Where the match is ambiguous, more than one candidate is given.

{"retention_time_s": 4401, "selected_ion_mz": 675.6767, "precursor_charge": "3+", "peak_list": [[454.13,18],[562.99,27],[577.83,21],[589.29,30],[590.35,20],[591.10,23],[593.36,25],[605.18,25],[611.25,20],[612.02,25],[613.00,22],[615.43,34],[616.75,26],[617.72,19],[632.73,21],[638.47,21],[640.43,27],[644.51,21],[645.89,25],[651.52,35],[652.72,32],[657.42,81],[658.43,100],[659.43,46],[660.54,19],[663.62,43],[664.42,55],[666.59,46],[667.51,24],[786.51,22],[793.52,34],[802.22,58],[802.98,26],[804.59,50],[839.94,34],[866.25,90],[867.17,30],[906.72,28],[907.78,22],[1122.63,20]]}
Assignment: YLQFVAALTDVNTPDETK
Conf.: 0.90
Mods: none | Molecular formula: C91H141N21O31 | Intensity explained: 20% | Cleavages seen: 6 of 17 | Measured neutral mass: 2024.008 Da | Order taken from the database: Y1-V5, T9-D10, N12-T13, P14-K18
Identified fragments:
ion	m/z
b8²⁺	454.13
y5	589.29
y11²⁺	616.75
b5	651.52
y7-H2O	786.51
b7	793.52
y7	804.59
b8	906.72
b10	1122.63

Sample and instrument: organism=Mus musculus. Part of a tissue atlas of mouse protein expression and phosphorylation across nine tissues. These runs hold brain protein expression profiled by GeLC-MS, with 12 gel slices, and testis phosphoproteome profiled by SCX fractionation and IMAC enrichment, with 12 fractions each injected twice. Conditions of this sample: run type: fraction series; material: brain; extract: whole proteome, in-gel tryptic digest; fraction: 1. Digestion protease: trypsin. MS2 spectra: CID, acquired on LTQ Orbitrap. MS2 resolution: low (0.5 m/z tolerance).